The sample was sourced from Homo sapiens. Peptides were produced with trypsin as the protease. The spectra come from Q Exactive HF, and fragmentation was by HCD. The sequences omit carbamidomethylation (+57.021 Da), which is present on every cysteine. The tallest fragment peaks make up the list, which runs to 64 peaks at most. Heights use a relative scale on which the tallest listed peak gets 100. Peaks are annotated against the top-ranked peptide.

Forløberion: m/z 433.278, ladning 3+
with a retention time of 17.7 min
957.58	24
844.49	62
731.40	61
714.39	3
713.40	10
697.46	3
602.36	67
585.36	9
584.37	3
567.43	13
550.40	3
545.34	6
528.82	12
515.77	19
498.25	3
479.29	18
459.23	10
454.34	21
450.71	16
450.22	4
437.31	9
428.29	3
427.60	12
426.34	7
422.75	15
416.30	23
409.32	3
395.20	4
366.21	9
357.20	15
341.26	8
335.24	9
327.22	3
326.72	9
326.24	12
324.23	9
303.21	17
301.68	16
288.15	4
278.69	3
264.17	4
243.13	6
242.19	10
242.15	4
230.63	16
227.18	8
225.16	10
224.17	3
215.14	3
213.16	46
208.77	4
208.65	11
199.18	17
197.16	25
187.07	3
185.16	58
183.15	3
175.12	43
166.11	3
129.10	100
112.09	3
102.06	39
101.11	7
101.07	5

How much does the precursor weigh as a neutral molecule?
1296.812 Da, the result of (m/z minus 1.00728) times 3.

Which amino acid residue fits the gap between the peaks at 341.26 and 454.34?
Peak-to-peak difference 113.08; matches leucine or isoleucine (L/I), residue mass 113.08.

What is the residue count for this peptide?
Number of residues: 11.

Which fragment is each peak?
imm. K 101.11 | imm. R-NH3 112.09 | y(1) 175.12 | b(2)-H2O 224.17 | b(2)-NH3 225.16 | b(2) 242.19 | y(2) 303.21 | b(3)-NH3 324.23 | b(3) 341.26 | y(6)++ 366.21 | y(7)++ 422.75 | prec-NH3+++ 427.60 | b(4)-NH3 437.31 | b(4) 454.34 | y(8)++ 479.29 | y(9)++ 528.82 | b(5)-NH3 550.40 | b(5) 567.43 | y(10)-NH3++ 584.37 | y(6)-NH3 714.39 | y(6) 731.40 | y(7) 844.49 | y(8) 957.58

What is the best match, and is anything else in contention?
1. IKVLLHAYGKR 85%
2. KIVLLHAYGKR 5%

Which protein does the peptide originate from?
Tudor domain-containing protein 15 (TDRD15, B5MCY1), residues 1135 to 1145.

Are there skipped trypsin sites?
Cleavage was missed after K2 and K10, for a total of 2.